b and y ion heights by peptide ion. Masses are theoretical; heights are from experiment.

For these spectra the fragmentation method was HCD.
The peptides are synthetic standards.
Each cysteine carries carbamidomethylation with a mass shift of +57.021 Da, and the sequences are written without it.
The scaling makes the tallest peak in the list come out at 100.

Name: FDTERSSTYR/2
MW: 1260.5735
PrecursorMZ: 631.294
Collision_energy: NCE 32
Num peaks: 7
175.119 21 y1
263.103 8 b2
385.201 12 y6^2
500.246 100 y8^2
613.294 17 y5
924.406 8 b8
1087.469 4 b9

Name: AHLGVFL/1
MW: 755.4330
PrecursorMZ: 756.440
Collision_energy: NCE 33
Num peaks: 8
209.103 100 b2
279.170 17 y2
322.187 72 b3
379.209 46 b4
478.277 64 b5
548.344 6 y5
625.346 25 b6
685.403 8 y6

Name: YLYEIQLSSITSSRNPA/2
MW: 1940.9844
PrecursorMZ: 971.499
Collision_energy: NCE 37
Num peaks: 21
187.108 19 y2
277.155 100 b2
301.151 4 y3
423.227 2 y8^2
440.218 27 b3
457.252 7 y4
544.284 11 y5
569.261 23 b4
631.316 20 y6
682.345 5 b5
732.363 35 y7
810.403 2 b6
833.426 6 y15^2
845.448 14 y8
932.480 31 y9
1019.512 76 y10
1132.596 49 y11
1260.654 52 y12
1373.738 22 y13
1502.781 11 y14
1665.844 6 y15

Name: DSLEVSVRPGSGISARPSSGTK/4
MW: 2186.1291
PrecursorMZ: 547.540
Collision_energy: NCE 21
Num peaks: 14
203.066 12 b2
316.150 5 b3
443.735 3 b8^2
445.193 11 b4
486.599 4 y15^3
519.622 8 y16^3
544.261 4 b5
548.632 49 y17^3
581.655 73 y18^3
624.669 100 y19^3
631.293 1 b6
651.344 9 y14^2
662.364 53 y20^3
691.375 1 y21^3

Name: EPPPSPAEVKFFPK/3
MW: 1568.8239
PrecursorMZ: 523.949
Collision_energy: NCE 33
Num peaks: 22
147.113 8 y1
227.103 5 b2
244.166 41 y2
333.702 1 y5^2
383.237 7 y6^2
391.234 7 y3
447.758 2 y7^2
483.276 2 y8^2
531.803 58 y9^2
538.302 10 y4
575.319 20 y10^2
623.845 42 y11^2
666.397 9 y5
672.372 100 y12^2
712.366 2 b13^2
720.898 1 y13^2
765.466 5 y6
894.508 5 y7
965.545 5 y8
1062.598 14 y9
1149.630 3 y10
1246.683 2 y11

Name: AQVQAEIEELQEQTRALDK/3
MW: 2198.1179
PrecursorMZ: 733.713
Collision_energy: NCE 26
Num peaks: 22
147.113 3 y1
200.103 60 b2
262.140 3 y2
299.171 17 b3
427.230 3 b4
498.267 2 b5
601.330 2 y10^2
627.310 1 b6
665.852 2 y11^2
703.410 1 y6
730.373 8 y12^2
786.915 10 y13^2
831.468 1 y7
851.436 21 y14^2
869.436 1 b8
886.955 54 y15^2
950.984 64 y16^2
960.511 6 y8
1000.518 100 y17^2
1088.569 3 y9
1330.696 1 y11
1459.739 1 y12

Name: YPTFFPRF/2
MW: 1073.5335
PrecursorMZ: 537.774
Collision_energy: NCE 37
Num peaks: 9
166.086 14 y1
261.123 11 b2
362.171 2 b3
419.240 30 y3
456.242 8 y7^2
566.309 47 y4
713.377 66 y5
814.425 100 y6
911.477 27 y7

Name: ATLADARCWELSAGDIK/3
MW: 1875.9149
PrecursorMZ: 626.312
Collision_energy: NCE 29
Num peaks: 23
147.113 17 y1
173.092 24 b2
260.197 40 y2
286.176 6 b3
352.203 2 y7^2
357.213 6 b4
375.224 2 y3
432.245 9 y4
503.282 10 y5
587.769 4 b10^2
590.314 25 y6
667.830 4 y11^2
699.378 3 b7
703.348 45 y12^2
723.346 4 b13^2
751.856 2 b14^2
760.862 54 y13^2
796.380 100 y14^2
832.441 9 y8
852.922 83 y15^2
903.446 10 y16^2
1045.488 4 b9
1174.531 5 b10

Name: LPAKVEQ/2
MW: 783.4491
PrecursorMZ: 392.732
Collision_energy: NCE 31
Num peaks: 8
147.076 27 y1
211.144 4 b2
276.119 4 y2
336.190 100 y6^2
375.187 4 y3
503.282 13 y4
574.320 49 y5
671.372 36 y6

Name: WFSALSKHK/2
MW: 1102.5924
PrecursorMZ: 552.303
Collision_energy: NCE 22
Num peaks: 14
147.113 12 y1
284.172 14 y2
334.155 24 b2
385.730 7 y7^2
421.187 8 b3
459.264 8 y8^2
499.299 12 y4
605.308 2 b5
612.383 10 y5
683.420 11 y6
770.452 100 y7
820.435 4 b7
917.520 20 y8
957.494 2 b8

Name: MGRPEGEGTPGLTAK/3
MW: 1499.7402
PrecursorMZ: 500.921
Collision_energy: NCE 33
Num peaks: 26
147.113 21 y1
173.089 3 b3^2
218.150 10 y2
293.682 83 y6^2
314.647 2 b6^2
319.198 18 y3
344.205 2 y7^2
345.170 9 b3
379.169 11 b7^2
407.679 10 b8^2
432.282 4 y4
458.203 8 b9^2
489.303 28 y5
571.266 11 b5
578.796 2 y12^2
586.356 100 y6
628.287 13 b6
656.846 1 y13^2
685.357 20 y14^2
687.404 2 y7
744.425 9 y8
757.330 27 b7
814.351 41 b8
915.399 17 b9
930.489 2 y10
1069.473 1 b11

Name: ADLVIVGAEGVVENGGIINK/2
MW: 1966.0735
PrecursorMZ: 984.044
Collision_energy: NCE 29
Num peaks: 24
147.113 3 y1
261.156 17 y2
300.155 70 b3
374.240 12 y3
399.224 67 b4
512.308 43 b5
544.345 4 y5
601.367 10 y6
611.376 12 b6
668.398 5 b7
715.410 18 y7
728.394 3 y15^2
739.435 12 b8
844.452 20 y8
868.477 3 b9
925.499 11 b10
943.521 33 y9
1024.567 4 b11
1099.611 45 y11
1228.653 26 y12
1299.690 19 y13
1356.712 100 y14
1455.780 49 y15
1568.864 17 y16